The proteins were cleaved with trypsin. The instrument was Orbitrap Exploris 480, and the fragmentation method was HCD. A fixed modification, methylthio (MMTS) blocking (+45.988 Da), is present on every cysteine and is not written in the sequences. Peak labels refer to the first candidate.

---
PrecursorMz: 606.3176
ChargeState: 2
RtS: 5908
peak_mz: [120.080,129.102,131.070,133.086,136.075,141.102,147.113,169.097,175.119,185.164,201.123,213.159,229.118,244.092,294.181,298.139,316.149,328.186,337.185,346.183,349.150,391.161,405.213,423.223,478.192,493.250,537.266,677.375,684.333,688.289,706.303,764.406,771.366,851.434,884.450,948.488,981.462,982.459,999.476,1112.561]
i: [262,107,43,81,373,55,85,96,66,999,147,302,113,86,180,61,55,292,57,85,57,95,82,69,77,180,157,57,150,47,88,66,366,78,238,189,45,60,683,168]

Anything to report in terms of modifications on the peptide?
Negative.

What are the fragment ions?
185.164	a2
999.476	y8
771.366	y6
213.159	b2
328.186	b3
120.080	Imm-F
884.450	y7
294.181	y2
1112.561	y9
537.266	y4
684.333	y5
201.123	int(LS)
229.118	int(LD)
129.102	y1-H2O
391.161	int(FNE)
244.092	int(NE)
147.113	y1
405.213	y3-H2O
478.192	int(SFNE)
423.223	y3
298.139	int(DLS-H2O)
982.459	y8-NH3
349.150	int(SFN)
316.149	int(DLS)
981.462	y8-H2O

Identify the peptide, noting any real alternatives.
VLDLSFNEFK [0.99]

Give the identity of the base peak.
m/z: 185.164 | Ion: a2 | Description: the first 2 residues (VL), charge 1+, minus CO

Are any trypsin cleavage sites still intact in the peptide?
None present.